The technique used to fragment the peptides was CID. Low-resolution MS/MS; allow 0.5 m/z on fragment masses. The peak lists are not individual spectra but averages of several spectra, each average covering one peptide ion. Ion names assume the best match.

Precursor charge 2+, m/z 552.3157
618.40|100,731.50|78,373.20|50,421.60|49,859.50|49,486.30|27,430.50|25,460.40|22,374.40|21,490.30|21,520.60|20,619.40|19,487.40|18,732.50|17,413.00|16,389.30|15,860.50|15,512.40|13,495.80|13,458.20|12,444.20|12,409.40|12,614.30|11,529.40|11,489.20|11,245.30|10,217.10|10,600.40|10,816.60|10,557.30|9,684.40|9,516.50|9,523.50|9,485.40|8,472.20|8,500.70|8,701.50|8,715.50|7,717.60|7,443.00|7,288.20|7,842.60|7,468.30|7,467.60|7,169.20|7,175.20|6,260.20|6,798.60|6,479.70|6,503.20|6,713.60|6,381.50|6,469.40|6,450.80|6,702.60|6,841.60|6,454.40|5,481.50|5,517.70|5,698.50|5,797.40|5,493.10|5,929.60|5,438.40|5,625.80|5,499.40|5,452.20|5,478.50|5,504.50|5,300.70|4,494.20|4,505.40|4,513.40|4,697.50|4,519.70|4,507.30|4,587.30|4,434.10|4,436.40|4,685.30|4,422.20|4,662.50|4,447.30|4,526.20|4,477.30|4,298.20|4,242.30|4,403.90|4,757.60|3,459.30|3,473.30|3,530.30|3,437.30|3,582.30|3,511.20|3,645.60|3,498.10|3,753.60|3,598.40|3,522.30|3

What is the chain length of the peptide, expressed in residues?
It contains 10 residues.

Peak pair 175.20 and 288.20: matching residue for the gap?
The match is leucine or isoleucine (L/I): gap 113.00, residue mass 113.08.

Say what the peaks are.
[(175.20, "y1"), (217.10, "a2"), (288.20, "y2"), (373.20, "b3"), (389.30, "y3"), (430.50, "y8++"), (458.20, "a4"), (468.30, "b4-H2O"), (486.30, "b4"), (490.30, "y4"), (495.80, "y9++"), (529.40, "y5-H2O or a5"), (557.30, "b5"), (600.40, "y6-H2O"), (614.30, "b6"), (618.40, "y6"), (619.40, "y6 M+1"), (731.50, "y7"), (732.50, "y7 M+1"), (841.60, "y8-H2O"), (859.50, "y8"), (860.50, "y8 M+1"), (929.60, "b9")]

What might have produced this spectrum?
LMQIAGTTLR (prob. 99%)